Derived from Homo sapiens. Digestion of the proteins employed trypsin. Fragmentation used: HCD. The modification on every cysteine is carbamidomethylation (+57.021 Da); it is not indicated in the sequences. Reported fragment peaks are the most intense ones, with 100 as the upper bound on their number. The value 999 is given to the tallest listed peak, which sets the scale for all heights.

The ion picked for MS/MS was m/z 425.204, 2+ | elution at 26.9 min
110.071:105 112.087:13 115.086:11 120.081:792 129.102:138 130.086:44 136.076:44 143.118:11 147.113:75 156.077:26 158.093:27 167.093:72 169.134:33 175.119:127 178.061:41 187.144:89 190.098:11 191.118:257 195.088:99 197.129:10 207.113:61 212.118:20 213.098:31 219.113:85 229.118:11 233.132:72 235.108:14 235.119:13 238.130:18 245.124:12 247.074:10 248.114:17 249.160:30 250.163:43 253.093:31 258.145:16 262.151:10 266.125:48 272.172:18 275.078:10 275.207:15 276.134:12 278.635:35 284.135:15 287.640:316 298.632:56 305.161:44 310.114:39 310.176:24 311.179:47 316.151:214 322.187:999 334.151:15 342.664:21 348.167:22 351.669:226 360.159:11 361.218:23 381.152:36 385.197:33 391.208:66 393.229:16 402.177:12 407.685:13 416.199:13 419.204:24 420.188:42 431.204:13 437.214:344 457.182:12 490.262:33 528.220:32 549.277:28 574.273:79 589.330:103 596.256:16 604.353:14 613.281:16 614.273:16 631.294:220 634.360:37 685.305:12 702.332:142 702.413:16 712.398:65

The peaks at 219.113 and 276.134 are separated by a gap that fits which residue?
Gap 57.021: glycine (G), residue mass 57.021.

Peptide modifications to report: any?
Yes: deamidation on N5.

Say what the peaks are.
175.119 is y1 +R; 322.187 is y2 +F; 437.214 is y3 +N[Deamidated]; 574.273 is y4 +H; 287.640 is y4^2; 631.294 is y5 +G; 316.151 is y5^2; 702.332 is y6 +A; 351.669 is y6^2; 219.113 is b2 +FA; 276.134 is b3 +G; 528.220 is b5 +HN[Deamidated]; 158.093 is y1-17; 305.161 is y2-17; 419.204 is y3-18; 420.188 is y3-17; 614.273 is y5-17; 685.305 is y6-17; 191.118 is a2; 416.199 is p-18^2; 167.093 is int. GH-28; 195.088 is int. GH; 253.093 is int. HN[Deamidated]; 266.125 is int. AGH; 310.114 is int. GHN[Deamidated]; 381.152 is int. AGHN[Deamidated]; 457.182 is int. GHN[Deamidated]F; 110.071 is imm(H); 112.087 is imm(R-17); 120.081 is imm(F)

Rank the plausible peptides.
FAGHN[Deamidated]FR
Confidence in the match: firm, 99%
Could also be: none

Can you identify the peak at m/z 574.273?
m/z 574.273 is due to y4, that is, the last 4 residues (HNFR), charge 1+.

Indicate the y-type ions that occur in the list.
y1, y2, y3, y4, y5 and y6.

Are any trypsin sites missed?
No.